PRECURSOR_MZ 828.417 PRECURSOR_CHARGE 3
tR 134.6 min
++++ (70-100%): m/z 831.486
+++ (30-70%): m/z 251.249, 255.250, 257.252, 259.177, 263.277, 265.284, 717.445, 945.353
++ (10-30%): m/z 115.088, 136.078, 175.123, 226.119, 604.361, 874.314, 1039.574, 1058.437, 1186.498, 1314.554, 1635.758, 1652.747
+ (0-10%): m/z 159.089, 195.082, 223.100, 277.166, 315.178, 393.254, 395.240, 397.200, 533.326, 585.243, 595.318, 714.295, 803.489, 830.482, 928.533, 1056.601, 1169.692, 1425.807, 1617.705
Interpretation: (tmtpro)-LDALNPQLQQLAC(cam)EC(cam)YSR
Estimated confidence: 0.99
PTMs: a TMTpro tag on the N-terminus, carbamidomethylation on C13 and carbamidomethylation on C15
Chemical formula: C99[13C]7H172N28[15N]2O34S2
Theoretical neutral mass: 2482.2269 Da
Matched intensity: 53%
Backbone bonds with an ion: 13 of 17
Protein: Proline-, glutamic acid- and leucine-rich protein 1 (Pelp1, A0A8C2LCM9)
Position in protein: 225-242
Order taken from the database: L1-D2, C15-R18
What each peak is: 831.486 b5 | 717.445 b4 | 945.353 y7 | 604.361 b3 | 1058.437 y8 | 874.314 y6 | 1652.747 y13 | 1039.574 b7-NH3 | 226.119 int PQ | 136.078 Y immonium | 1186.498 y9 | 1314.554 y10 | 533.326 b2 | 1169.692 b8 | 928.533 b6 | 714.295 y5 | 803.489 a5 | 1056.601 b7 | 585.243 y4 | 595.318 int PQLQQ | 1425.807 b10

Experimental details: The sample analysed here came from Cricetulus griseus. Recorded for this sample: run type: fraction series; strain: CHO-K1 GS; material: cells; extract: tryptic peptides, high pH reversed-phase fraction; fraction: fraction 3. Digest: trypsin. Instrument: timsTOF Pro.